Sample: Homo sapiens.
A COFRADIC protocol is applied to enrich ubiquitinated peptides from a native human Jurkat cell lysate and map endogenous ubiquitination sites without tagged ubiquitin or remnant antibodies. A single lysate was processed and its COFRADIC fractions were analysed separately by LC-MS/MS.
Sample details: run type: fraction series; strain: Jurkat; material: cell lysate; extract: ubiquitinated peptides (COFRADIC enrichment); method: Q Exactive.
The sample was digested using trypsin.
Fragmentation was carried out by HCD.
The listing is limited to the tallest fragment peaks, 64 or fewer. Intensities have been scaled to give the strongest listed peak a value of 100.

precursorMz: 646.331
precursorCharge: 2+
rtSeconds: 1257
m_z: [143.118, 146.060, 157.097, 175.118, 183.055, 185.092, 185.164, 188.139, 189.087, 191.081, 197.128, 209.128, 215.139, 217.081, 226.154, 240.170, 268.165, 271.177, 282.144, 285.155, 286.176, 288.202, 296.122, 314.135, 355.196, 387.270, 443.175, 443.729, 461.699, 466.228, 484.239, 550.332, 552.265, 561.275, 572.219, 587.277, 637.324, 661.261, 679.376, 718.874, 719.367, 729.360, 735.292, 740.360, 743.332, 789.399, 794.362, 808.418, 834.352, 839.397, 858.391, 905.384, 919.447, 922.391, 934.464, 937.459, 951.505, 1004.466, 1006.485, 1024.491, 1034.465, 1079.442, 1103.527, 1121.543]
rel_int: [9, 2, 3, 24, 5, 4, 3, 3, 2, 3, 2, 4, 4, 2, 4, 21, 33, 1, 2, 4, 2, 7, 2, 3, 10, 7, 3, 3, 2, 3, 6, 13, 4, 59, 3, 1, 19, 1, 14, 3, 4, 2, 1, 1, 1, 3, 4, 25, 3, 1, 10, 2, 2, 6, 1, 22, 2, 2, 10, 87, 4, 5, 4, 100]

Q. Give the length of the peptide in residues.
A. It has 10 residues.

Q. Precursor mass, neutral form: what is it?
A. Computed: 1290.647 Da. Method: (m/z − 1.00728) × 2.

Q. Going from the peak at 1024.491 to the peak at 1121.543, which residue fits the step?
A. They sit 97.052 apart, and that matches proline (P) (residue mass 97.053).

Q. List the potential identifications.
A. (ac)-KPSEEEYVIR (prob. 98%)

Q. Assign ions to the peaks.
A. 143.118 a1, 157.097 internal-PS-28, 175.118 y1, 185.092 internal-PS, 189.087 internal-SE-28, 217.081 internal-SE, 240.170 a2, 268.165 b2, 271.177 y2-17, 288.202 y2, 296.122 internal-PSE-18, 314.135 internal-PSE, 355.196 b3, 387.270 y3, 443.175 internal-PSEE, 466.228 b4-18, 484.239 b4, 550.332 y4, 552.265 y9-18^2, 561.275 y9^2, 572.219 internal-PSEEE, 637.324 precursor-18^2, 679.376 y5, 808.418 y6, 905.384 b7, 919.447 y7-18, 937.459 y7, 1006.485 y8-18, 1024.491 y8, 1103.527 y9-18, 1121.543 y9

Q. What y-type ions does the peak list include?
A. y1, y2, y3, y4, y5, y6, y7, y8 and y9.

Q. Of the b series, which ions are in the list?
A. b2, b3, b4 and b7.

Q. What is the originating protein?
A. Rho guanine nucleotide exchange factor 6 (ARHGEF6, Q15052), residues 638 to 647.

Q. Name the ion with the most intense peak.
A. m/z 1121.543 is identified as y9, representing the last 9 residues (PSEEEYVIR), charge 1+.